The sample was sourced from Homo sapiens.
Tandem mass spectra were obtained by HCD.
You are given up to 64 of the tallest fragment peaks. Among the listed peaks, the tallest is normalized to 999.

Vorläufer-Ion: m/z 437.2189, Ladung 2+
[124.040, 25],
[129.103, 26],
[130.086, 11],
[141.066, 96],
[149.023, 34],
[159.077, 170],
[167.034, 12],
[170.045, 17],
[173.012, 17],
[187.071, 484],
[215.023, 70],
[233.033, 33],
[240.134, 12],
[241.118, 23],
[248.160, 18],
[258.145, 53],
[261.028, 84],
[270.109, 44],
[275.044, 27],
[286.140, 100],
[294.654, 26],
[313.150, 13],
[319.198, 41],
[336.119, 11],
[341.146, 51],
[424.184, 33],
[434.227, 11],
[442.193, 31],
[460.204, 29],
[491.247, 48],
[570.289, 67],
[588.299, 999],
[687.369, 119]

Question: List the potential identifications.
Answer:
  GEVPGDATK [99%]

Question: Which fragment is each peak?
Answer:
y1-H2O 129.10
y1-NH3 130.09
a2 159.08
b2 187.07
y2 248.16
a3 258.15
internal-PGD 270.11
b3 286.14
y6^2 294.65
y3 319.20
internal-PGDA 341.15
y4 434.23
internal-PGDAT 442.19
y5 491.25
y6-H2O 570.29
y6 588.30
y7 687.37